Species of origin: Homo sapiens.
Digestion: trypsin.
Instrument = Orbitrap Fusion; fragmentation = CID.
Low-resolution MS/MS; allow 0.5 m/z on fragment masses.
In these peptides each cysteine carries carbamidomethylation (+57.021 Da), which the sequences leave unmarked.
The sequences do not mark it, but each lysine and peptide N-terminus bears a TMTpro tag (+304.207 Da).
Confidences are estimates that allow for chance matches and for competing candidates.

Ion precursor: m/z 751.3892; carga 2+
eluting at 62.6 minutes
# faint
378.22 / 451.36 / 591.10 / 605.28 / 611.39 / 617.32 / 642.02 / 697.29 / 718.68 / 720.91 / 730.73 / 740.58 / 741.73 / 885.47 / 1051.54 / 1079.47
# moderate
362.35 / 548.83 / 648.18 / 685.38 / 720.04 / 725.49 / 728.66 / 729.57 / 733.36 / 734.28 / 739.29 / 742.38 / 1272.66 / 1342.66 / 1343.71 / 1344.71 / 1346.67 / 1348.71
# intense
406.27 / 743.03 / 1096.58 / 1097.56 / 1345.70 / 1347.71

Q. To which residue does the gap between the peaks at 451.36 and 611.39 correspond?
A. The separation is 160.03, consistent with cysteine (C) with carbamidomethylation at residue mass 160.03.

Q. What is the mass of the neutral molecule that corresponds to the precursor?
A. By the relation M = (m/z − 1.00728) × 2, M is 1500.764 Da.

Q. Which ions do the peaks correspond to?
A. 451.36 y1+, 611.39 y2+, 725.49 y3+, 885.47 y4+, 1096.58 y6+, 548.83 y6++, 406.27 b1+, 617.32 b3+, 1051.54 b6+, 1079.47 y6-NH3+, 378.22 a1+, 742.38 p-H2O++, 1097.56 y6+ isotope

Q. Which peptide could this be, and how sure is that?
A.
1. TPNCNCK: 0.98

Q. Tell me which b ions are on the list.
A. b1, b3 and b6.

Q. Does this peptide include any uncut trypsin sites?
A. There are none.

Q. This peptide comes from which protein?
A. Folliculin-interacting protein 1 (FNIP1, Q8TF40), residues 605 to 611.